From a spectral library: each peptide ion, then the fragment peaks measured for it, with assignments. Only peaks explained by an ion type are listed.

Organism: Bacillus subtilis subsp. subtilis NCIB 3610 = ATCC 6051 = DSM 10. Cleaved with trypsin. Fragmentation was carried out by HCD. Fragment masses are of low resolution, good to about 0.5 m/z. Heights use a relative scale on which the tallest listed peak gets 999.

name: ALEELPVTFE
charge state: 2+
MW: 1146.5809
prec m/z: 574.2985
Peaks
277.03 (132) y2-H2O
295.16 (999) y2
314.18 (395) b3
396.10 (377) y3
397.13 (121) y3 iso1
415.09 (156) a4
443.13 (676) b4
444.11 (256) b4 iso1
556.25 (784) b5
557.29 (302) b5 iso1
592.20 (753) y5
593.18 (291) y5 iso1
653.26 (136) b6
705.27 (117) y6
Posterior probability: 99%

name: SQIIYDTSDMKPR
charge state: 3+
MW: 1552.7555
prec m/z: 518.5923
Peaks
216.19 (999) b2
266.22 (65) y4(2+)
272.24 (275) y2
279.08 (140) y7(3+)
312.15 (67) b3-NH3
329.23 (231) b3
367.43 (80) y6(2+)
400.18 (148) y3
417.92 (274) y7(2+)
475.44 (276) y8(2+)
531.24 (342) y4
532.37 (106) y4 iso1
547.94 (132) y9-H2O(2+)
556.92 (618) y9(2+)
613.41 (363) y10(2+)
646.21 (165) y5
733.30 (268) y6
734.31 (82) y6 iso1
834.35 (378) y7
835.48 (112) y7 iso1
931.38 (47) y8-H2O
949.40 (488) y8
950.55 (187) y8 iso1
1112.49 (523) y9
1113.61 (307) y9 iso1
Posterior probability: 99%

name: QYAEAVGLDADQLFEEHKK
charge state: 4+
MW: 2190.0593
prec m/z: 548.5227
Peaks
275.15 (147) y2
346.12 (111) b3-NH3
412.21 (161) y3
474.16 (170) b4-H2O or b9(2+)
492.18 (146) b4
541.24 (110) y4
545.20 (194) b5-H2O
563.19 (372) b5
564.22 (129) b5 iso1
587.60 (203) y9(2+)
623.03 (422) y10(2+)
670.22 (126) y5
671.53 (308) y11-H2O(2+)
680.49 (818) y11(2+)
737.09 (223) y12(2+)
765.66 (999) y13(2+)
817.34 (289) y6
818.41 (148) y6 iso1
930.45 (166) y7
Posterior probability: 99%